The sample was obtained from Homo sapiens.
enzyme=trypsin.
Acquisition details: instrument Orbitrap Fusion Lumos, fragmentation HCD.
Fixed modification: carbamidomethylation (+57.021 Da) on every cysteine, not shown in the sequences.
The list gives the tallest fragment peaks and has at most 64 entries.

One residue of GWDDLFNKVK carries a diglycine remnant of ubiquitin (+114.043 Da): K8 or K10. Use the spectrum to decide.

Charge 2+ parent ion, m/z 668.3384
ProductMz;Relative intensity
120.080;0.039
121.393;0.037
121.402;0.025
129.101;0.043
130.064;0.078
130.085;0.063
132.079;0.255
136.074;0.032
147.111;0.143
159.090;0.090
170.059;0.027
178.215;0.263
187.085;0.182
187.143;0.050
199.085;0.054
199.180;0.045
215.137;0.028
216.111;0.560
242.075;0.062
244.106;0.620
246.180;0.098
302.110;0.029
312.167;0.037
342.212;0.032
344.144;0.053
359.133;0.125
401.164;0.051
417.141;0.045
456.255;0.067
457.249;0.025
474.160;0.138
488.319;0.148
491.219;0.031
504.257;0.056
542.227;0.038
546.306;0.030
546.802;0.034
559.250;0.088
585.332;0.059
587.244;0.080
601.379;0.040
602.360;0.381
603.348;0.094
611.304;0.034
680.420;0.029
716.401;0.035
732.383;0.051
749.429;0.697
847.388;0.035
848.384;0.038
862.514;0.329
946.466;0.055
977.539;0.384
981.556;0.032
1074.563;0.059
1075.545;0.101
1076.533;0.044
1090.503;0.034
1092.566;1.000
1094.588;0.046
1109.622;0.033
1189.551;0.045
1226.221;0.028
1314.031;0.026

The modification is placed on K8, which gives GWDDLFNK[+114.0429]VK. y1 at 147.111, y2 at 246.180 and b9 at 1189.551 will fit K8 but will not fit K10.

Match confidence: 0.99
Labelled peaks: 1092.566 = y8 | 749.429 = y5 | 244.106 = b2 | 216.111 = a2 | 977.539 = y7 | 602.360 = y4 | 862.514 = y6 | 488.319 = y3 | 147.111 = y1 | 474.160 = b4 | 359.133 = b3 | 1075.545 = y8-NH3 | 246.180 = y2 | 159.090 = imm W | 559.250 = a5 | 587.244 = b5 | 456.255 = NK[+114.0429]V internal | 130.085 = y1-NH3 | 1074.563 = y8-H2O | 585.332 = y4-NH3 | 504.257 = FNK[+114.0429] internal | 344.144 = DDL internal | 417.141 = WDD internal | 1189.551 = b9 | 129.101 = y1-H2O | 120.080 = imm F | 1090.503 = b8 | 342.212 = K[+114.0429]V internal | 302.110 = WD internal